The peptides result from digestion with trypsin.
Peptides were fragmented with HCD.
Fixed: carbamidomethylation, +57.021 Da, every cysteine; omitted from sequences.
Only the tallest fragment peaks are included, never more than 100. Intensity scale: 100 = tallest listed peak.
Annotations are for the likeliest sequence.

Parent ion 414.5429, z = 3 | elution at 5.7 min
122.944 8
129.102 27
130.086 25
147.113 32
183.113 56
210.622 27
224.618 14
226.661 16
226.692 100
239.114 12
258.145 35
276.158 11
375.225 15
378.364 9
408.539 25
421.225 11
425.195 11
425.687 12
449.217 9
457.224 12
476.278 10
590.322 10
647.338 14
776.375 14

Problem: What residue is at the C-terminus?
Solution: Lysine, K.

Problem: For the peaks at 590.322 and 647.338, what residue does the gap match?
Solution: Taking the difference yields 57.016, in agreement with glycine (G), residue mass 57.021.

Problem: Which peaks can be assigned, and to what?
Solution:
  147.113 y1 +K
  276.158 y2 +E
  375.225 y3 +V
  476.278 y4 +T
  590.322 y5 +N
  647.338 y6 +G
  776.375 y7 +E
  457.224 y8 2+ +H
  129.102 y1-H2O
  130.086 y1-NH3
  258.145 y2-H2O
  449.217 b4-NH3
  224.618 b4-H2O 2+
  425.195 b8-H2O 2+
  425.687 b8-NH3 2+
  408.539 prec-H2O 3+
  239.114 int TH

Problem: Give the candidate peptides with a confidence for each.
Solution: QVTHEGNTVEK, very high, 99%

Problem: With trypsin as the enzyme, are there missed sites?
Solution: It has none.

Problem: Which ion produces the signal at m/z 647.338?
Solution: The peak at m/z 647.338 belongs to y6, i.e. the last 6 residues (GNTVEK), charge 1+.